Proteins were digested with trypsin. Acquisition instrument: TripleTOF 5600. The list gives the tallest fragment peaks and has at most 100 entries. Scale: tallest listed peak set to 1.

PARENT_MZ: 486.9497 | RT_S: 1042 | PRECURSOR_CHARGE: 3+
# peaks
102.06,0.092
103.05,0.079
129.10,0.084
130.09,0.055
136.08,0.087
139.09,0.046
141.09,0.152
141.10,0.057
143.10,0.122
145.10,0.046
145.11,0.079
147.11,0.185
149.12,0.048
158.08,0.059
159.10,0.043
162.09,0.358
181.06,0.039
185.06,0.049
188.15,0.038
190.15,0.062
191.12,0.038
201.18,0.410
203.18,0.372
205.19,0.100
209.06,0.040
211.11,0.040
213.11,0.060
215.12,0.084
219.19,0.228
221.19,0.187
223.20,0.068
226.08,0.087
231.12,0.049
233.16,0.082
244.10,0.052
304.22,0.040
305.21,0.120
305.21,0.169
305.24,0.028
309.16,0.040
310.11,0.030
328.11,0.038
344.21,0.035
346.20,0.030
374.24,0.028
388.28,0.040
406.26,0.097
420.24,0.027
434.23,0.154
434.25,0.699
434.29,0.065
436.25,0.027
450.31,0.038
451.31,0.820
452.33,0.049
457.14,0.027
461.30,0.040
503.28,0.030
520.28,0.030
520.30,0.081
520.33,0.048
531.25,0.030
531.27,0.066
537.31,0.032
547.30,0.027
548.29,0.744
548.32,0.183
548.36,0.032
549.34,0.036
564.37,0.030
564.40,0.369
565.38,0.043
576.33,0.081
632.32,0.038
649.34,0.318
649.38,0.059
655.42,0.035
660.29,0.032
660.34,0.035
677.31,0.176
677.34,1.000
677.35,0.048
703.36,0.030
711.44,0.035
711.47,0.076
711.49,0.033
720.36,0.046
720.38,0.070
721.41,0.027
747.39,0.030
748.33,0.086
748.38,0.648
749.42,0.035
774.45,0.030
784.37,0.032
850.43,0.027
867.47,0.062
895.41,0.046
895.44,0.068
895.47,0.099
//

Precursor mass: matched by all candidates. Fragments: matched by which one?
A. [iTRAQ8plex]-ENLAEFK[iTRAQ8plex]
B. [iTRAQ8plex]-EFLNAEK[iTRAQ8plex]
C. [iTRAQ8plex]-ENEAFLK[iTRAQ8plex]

Answer: C
Matching the b and y ions to the spectrum gives 3 for A, 2 for B and 8 for C.

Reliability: 0.99
What each peak is:
102.06 immonium E
226.08 internal NE-H2O
244.10 internal NE
305.21 intact tag
406.26 a1
434.25 b1
434.29 y1-NH3
451.31 y1
520.30 a2
531.27 b2-NH3
548.29 b2
564.40 y2
649.34 a3
677.34 b3
711.47 y3
720.38 a4
748.38 b4
895.44 b5